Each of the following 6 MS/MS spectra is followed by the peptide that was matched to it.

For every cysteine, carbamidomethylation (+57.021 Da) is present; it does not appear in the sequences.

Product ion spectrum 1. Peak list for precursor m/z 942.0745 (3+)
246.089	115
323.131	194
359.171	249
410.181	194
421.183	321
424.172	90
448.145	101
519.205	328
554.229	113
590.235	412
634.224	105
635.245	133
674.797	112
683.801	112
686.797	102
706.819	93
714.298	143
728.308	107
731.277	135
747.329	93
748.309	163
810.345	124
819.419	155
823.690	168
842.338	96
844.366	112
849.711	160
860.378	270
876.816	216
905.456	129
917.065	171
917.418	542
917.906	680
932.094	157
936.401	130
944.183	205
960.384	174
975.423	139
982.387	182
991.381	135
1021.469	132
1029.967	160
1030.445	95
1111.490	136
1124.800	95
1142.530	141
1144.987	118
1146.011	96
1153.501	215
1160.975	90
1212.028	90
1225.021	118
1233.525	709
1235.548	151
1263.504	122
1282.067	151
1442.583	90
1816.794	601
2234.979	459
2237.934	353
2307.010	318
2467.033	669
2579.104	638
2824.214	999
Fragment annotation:
  246.089 b2+
  359.171 b3+
  421.183 y3+
  519.205 b4+
  590.235 b5+
  674.797 y13-NH3++
  731.277 b7-NH3+
  748.309 b7+
  810.345 b15++
  860.378 y17-NH3++
  905.456 y9+
  917.418 y18++
  936.401 p-NH3+++
  960.384 b18++
  991.381 b9+
  1029.967 y20-H2O++
  1030.445 y20-NH3++
  1144.987 y23-NH3++
  1153.501 y23++
  1225.021 y24-NH3++
  1233.525 y24++
  1442.583 b14-NH3+
  1816.794 y18-NH3+
  2234.979 y22+
  2579.104 y25+
  2824.214 p+
Top hit: NMLCAGTQDPGKDACQGDSGGALVCNK [fairly confident, 90%]
Chemical formula: C110H182N36O43S4
Theoretical neutral mass: 2823.2044 Da
Matched intensity: 53%
Backbone bonds with an ion: 9 of 26

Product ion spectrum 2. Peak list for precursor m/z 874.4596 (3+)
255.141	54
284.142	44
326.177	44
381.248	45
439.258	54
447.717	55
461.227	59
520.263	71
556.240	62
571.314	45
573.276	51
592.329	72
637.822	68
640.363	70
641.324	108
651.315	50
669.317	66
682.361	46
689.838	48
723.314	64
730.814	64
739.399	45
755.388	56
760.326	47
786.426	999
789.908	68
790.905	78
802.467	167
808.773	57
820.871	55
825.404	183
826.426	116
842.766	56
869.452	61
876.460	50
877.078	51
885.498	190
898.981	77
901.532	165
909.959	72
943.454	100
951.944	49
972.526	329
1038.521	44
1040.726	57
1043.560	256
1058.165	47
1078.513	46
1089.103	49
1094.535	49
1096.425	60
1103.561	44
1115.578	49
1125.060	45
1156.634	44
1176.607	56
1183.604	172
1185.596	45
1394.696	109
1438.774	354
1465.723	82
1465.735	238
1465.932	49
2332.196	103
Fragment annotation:
  556.240 b7+
  641.324 a8+
  651.315 b8-H2O+
  669.317 b8+
  786.426 y6+
  789.908 y16-H2O++
  825.404 b10+
  885.498 y7+
  898.981 y18++
  972.526 y8+
  1043.560 y9+
  1089.103 y23-NH3++
  1094.535 b13-H2O+
  1156.634 y10+
  1183.604 b14+
  1394.696 b17+
  1438.774 y14+
  1465.723 b18+
Top hit: GPSADGALGVSISAPGGAIASVPNWTLR [fairly confident, 90%]
Chemical formula: C115H185N33O37
Theoretical neutral mass: 2620.3609 Da
Matched intensity: 51%
Backbone bonds with an ion: 10 of 27

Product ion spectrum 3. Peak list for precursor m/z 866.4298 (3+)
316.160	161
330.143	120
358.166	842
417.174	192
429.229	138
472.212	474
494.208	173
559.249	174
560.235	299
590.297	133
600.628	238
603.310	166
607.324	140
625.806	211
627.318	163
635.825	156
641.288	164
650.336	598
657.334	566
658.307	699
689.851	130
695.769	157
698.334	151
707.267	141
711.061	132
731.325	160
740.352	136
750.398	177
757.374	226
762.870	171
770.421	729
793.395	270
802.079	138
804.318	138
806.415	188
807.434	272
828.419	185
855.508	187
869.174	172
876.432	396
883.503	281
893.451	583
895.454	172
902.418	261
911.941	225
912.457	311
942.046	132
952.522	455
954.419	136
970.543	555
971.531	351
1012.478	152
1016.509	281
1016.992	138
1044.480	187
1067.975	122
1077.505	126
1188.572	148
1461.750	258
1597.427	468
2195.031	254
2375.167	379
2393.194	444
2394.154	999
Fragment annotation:
  358.166 y3+
  472.212 y4+
  559.249 y5+
  641.288 y6-NH3+
  650.336 b12-H2O++
  657.334 b6+
  658.307 y6+
  740.352 y7-NH3+
  757.374 y7+
  770.421 b7+
  828.419 y8+
  855.508 a8+
  876.432 b16-H2O++
  883.503 b8+
  911.941 b17-H2O++
  912.457 y9-NH3+
  952.522 b9-H2O+
  970.543 b9+
Top hit: HYTIAALLSPYSYSTTAVVSNPQN [fairly confident, 90%]
Chemical formula: C117H177N29O38
Theoretical neutral mass: 2596.2809 Da
Matched intensity: 41%
Backbone bonds with an ion: 10 of 23

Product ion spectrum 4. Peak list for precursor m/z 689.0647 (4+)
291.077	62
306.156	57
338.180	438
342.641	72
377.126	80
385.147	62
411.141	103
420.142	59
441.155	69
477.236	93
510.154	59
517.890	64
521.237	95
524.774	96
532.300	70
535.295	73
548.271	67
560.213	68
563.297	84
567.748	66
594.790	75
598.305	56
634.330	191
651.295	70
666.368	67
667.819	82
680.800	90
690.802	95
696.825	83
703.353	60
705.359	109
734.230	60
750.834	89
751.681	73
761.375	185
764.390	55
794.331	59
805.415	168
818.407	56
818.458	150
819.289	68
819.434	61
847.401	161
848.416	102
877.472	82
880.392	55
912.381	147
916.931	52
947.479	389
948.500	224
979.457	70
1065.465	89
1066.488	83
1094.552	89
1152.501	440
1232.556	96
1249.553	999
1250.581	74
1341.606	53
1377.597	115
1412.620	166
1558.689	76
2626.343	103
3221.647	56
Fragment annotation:
  338.180 y2+
  521.237 b6+
  548.271 y4-H2O+
  567.748 y10-H2O++
  634.330 b7+
  703.353 y5+
  705.359 b8+
  818.458 b9+
  847.401 y7+
  947.479 b10+
  1065.465 y9+
  1094.552 b11+
  1152.501 y10+
  1232.556 y11-NH3+
  1249.553 y11+
  1341.606 b13+
  1412.620 y12+
Top hit: AAGSPHLALEFCSYPSSMSGHIDYR [confident, 99%]
Chemical formula: C120H177N33O38S2
Theoretical neutral mass: 2752.2374 Da
Matched intensity: 48%
Backbone bonds with an ion: 13 of 24

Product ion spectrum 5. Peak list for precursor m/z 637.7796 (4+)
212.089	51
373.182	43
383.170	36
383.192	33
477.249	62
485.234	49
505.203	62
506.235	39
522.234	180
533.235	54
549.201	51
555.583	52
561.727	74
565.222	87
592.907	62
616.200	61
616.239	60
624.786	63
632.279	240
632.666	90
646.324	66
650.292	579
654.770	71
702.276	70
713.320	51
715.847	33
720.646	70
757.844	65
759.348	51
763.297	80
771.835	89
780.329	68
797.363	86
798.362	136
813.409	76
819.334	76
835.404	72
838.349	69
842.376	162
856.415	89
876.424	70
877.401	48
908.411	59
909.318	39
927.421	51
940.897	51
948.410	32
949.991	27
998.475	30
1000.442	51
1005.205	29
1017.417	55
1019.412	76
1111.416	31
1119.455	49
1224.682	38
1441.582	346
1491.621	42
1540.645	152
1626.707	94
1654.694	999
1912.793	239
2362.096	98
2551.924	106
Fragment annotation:
  373.182 a3+
  383.170 b3-H2O+
  505.203 y4-NH3+
  522.234 y4+
  632.279 y5-H2O+
  650.292 y5+
  654.770 b12-H2O++
  702.276 b6+
  757.844 y13-NH3++
  780.329 y6-NH3+
  797.363 y6+
  819.334 b15-NH3++
  940.897 b17-H2O++
  1017.417 b9+
  1441.582 b13+
  1540.645 b14+
  1626.707 a15+
  1654.694 b15+
Top hit: ERDDGEDSLTHADVNPFQTMDR [fairly confident, 90%]
Chemical formula: C103H158N32O42S
Theoretical neutral mass: 2547.0932 Da
Matched intensity: 52%
Backbone bonds with an ion: 8 of 21

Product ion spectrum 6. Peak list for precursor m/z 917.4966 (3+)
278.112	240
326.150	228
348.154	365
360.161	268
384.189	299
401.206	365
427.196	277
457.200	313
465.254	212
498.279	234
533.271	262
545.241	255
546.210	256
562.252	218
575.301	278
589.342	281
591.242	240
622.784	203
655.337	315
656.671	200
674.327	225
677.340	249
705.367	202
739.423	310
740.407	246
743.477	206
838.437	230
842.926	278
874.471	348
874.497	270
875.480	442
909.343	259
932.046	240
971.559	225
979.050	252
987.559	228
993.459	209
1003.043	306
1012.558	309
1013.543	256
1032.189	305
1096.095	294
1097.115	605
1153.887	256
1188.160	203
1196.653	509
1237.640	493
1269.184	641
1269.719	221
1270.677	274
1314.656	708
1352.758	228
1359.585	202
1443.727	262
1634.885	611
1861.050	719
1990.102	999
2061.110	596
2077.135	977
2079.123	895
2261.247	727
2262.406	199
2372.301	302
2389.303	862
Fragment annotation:
  348.154 internal-FEA
  401.206 internal-EALS
  575.301 y9++
  739.423 y6+
  874.497 y15++
  1269.184 y22++
  1634.885 y14+
  1861.050 y16+
  1990.102 y17+
  2077.135 y18+
  2261.247 y20+
  2372.301 y21-H2O+
Top hit: NVFEALSELIILTASHCLHGKEIR [fairly confident, 90%]
Chemical formula: C122H200N34O36S
Theoretical neutral mass: 2749.4585 Da
Matched intensity: 29%
Backbone bonds with an ion: 9 of 23

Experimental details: Derived from Mus musculus. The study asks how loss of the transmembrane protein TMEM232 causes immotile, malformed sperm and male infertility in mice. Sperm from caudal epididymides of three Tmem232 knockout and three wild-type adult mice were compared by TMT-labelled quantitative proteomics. The peptides come from proteins digested with trypsin. Tandem mass spectra were obtained on timsTOF Pro. Fragment peaks have been charge-reduced to 1+ wherever their charge could be determined.